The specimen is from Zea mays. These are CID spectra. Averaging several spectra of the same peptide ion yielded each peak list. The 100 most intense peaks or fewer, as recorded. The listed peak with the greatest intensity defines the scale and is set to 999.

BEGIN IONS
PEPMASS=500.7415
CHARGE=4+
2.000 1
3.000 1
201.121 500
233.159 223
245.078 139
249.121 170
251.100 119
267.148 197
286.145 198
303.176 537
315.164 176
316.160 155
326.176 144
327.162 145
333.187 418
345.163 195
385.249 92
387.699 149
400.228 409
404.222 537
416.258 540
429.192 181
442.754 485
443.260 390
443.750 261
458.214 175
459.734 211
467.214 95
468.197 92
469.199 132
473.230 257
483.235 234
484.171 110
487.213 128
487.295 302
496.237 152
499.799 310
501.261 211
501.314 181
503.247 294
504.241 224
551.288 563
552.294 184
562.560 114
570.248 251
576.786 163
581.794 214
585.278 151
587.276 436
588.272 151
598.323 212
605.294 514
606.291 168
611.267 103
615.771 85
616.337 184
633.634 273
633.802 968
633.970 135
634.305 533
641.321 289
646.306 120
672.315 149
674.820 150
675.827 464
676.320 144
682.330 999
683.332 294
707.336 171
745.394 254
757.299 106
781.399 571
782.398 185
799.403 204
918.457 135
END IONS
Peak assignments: 333.19 [y(3) +TGR], 404.22 [y(4) +A], 551.29 [y(5) +F], 682.33 [y(6) +M], 781.40 [y(7) +V], 918.46 [y(8) +H], 459.73 [y(8)^2+], 503.25 [y(9)^2+ +S], 576.79 [y(10)^2+ +F], 605.29 [y(11)^2+ +G], 633.80 [y(12)^2+ +G], 707.34 [y(13)^2+ +F], 633.63 [y(17)^3+], 473.23 [b(4)], 587.28 [b(5) +N], 316.16 [y(3)-17], 267.15 [y(5)-18^2+], 326.18 [b(3)-18], 327.16 [b(3)-17], 570.25 [b(5)-17], 496.24 [prec-18^4+], 429.19 [int GFSH], 552.29 [y(5) 13C], 588.27 [b(5) 13C], 633.97 [y(17)^3+ 13C], 634.31 [y(12)^2+ 13C], 683.33 [y(6) 13C], 782.40 [y(7) 13C]
Candidate sequences: {"TNKENFGGFSHVMFATGR": 0.99}
Formula: C88H130N26O26S
Calculated monoisotopic mass: 1998.9370 Da
Cleavages seen: 13 of 17
Order taken from the database: N2-E4, T16-R18